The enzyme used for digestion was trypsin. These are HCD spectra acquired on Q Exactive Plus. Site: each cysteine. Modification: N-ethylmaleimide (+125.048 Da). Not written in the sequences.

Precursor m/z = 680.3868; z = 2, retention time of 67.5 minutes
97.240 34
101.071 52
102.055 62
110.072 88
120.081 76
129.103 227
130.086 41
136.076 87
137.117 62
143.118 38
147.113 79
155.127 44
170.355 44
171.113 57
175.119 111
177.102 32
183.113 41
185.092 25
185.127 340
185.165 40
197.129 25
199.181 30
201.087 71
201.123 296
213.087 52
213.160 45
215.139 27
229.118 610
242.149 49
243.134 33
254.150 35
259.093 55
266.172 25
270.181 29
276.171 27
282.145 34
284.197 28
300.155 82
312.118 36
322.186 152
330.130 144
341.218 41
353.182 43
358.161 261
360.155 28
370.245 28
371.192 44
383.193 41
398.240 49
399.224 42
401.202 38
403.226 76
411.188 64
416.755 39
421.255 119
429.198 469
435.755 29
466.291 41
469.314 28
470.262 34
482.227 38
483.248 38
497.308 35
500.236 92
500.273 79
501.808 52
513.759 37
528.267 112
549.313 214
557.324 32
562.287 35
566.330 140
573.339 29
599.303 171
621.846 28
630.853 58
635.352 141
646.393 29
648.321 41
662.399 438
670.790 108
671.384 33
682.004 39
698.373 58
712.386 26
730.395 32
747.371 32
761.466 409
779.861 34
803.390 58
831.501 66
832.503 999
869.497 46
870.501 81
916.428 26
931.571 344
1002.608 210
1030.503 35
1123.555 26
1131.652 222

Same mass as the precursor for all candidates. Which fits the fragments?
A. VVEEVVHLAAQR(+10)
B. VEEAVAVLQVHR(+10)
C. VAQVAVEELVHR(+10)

VEEAVAVLQVHR(+10), listed as B. Matching b and y ions: 2 for A, 21 for B and 6 for C.

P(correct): 0.99
Interpreted peaks: y(1) (185.127) | y(2) (322.186) | y(3) (421.255) | y(4) (549.313) | y(5) (662.399) | y(6) (761.466) | y(7) (832.503) | y(7)++ (416.755) | y(8) (931.571) | y(8)++ (466.291) | y(9) (1002.608) | y(9)++ (501.808) | y(10) (1131.652) | y(10)++ (566.330) | y(11)++ (630.853) | b(2) (229.118) | b(3) (358.161) | b(4) (429.198) | b(5) (528.267) | b(6) (599.303) | b(7) (698.373) | y(10)-H2O++ (557.324) | y(11)-H2O++ (621.846) | b(4)-H2O (411.188) | a(2) (201.123) | a(4) (401.202) | a(5) (500.273) | precursor-H2O++ (671.384) | int. AV-CO (143.118) | int. AV (171.113) | int. VL-CO (185.165) | int. EA (201.087) | int. VL (213.160) | int. LQ (242.149) | int. EE (259.093) | int. VAV (270.181) | int. EAV-H2O (282.145) | int. AVL (284.197) | int. EAV (300.155) | int. EEA-H2O (312.118) | int. EEA (330.130) | int. VLQ (341.218) | int. EAVA (371.192) | Imm-Q (101.071) | Imm-E (102.055) | Imm-H (110.072)